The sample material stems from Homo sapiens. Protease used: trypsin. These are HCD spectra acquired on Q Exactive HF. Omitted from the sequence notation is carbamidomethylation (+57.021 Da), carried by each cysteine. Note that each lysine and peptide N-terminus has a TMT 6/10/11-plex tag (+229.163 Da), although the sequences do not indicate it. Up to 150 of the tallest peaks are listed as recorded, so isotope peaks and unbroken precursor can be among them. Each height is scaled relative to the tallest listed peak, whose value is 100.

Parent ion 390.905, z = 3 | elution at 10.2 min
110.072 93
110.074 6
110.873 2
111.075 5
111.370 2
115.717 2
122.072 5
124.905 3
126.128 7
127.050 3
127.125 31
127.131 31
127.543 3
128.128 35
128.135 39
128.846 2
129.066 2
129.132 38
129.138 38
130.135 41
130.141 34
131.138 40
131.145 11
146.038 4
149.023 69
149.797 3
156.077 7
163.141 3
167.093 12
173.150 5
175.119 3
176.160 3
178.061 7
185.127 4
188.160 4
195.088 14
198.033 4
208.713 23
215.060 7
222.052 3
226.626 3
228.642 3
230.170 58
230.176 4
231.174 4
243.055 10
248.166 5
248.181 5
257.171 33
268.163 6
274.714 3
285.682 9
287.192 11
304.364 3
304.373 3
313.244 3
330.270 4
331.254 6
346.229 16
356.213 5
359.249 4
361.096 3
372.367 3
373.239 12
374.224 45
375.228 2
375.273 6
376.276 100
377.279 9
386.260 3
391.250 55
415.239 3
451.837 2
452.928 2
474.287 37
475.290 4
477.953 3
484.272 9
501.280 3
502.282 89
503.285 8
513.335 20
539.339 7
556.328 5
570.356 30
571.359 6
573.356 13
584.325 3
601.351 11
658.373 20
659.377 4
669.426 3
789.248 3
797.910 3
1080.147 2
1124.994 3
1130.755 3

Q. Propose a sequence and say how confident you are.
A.
- GSQVGHK: 0.99

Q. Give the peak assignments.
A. 376.276 y1, 513.335 y2, 257.171 y2++, 570.356 y3, 285.682 y3++, 669.426 y4, 287.192 b1, 374.224 b2, 502.282 b3, 601.351 b4, 658.373 b5, 359.249 y1-NH3, 356.213 b2-H2O, 484.272 b3-H2O, 584.325 b4-NH3, 346.229 a2, 474.287 a3, 573.356 a4, 167.093 internal GH-CO, 195.088 internal GH, 110.072 immonium H, 230.170 intact tag, 126.128 reporter, 127.125 reporter, 127.131 reporter, 128.128 reporter, 128.135 reporter, 129.132 reporter, 129.138 reporter, 130.135 reporter, 130.141 reporter, 131.138 reporter, 131.145 reporter, 111.075 immonium H isotope, 231.174 intact tag isotope, 375.228 b2 isotope, 377.279 y1 isotope, 475.290 a3 isotope, 503.285 b3 isotope, 571.359 y3 isotope, 659.377 b5 isotope